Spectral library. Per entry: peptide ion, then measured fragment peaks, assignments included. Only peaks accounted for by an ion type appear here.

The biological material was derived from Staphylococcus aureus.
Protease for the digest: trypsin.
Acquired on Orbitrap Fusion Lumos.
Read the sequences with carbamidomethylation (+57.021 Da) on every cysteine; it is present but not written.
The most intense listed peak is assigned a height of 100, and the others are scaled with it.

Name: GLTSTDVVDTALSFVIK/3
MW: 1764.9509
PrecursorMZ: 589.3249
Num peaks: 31
120.080 7 imm(F)
143.117 57 a2
147.112 10 y1
171.076 8 internal-TS-H2O
171.112 21 b2
189.086 13 internal-TS
199.071 8 internal-TD-H2O
215.102 11 internal-DV
217.082 8 internal-TD
260.196 22 y2
272.160 9 b3
304.113 9 internal-STD
316.150 7 internal-TDV
334.176 14 internal-SFV
359.265 12 y3
403.182 8 internal-STDV
405.162 15 internal-TSTD
447.260 12 internal-LSFV
506.334 20 y4
557.258 15 b6-H2O
593.366 69 y5
656.325 41 b7-H2O
674.335 14 b7
706.450 100 y6
755.392 12 b8-H2O
777.487 55 y7
878.535 40 y8
975.550 35 y9-H2O
993.562 95 y9
1074.618 26 y10-H2O
1092.630 43 y10
Probability: 0.99

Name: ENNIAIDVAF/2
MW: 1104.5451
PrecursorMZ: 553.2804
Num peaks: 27
120.081 45 imm(F)
166.086 100 y1
187.108 11 internal-DV-CO
215.103 15 internal-DV
226.082 5 b2-H2O
229.095 5 internal-NN
229.119 10 internal-ID
237.124 49 y2
244.094 12 b2
286.141 7 internal-DVA
300.156 10 internal-AID
340.126 18 b3-H2O
342.178 5 internal-NNI
358.138 30 b3
399.226 7 internal-AIDV
413.220 4 internal-NNIA
443.228 11 a4
453.212 29 b4-H2O
471.223 31 b4
524.252 16 b5-H2O
525.238 18 b5-NH3
542.261 38 b5
638.318 10 b6-NH3
655.347 8 b6
753.350 8 b7-NH3
770.375 29 b7
869.432 7 b8
Probability: 0.99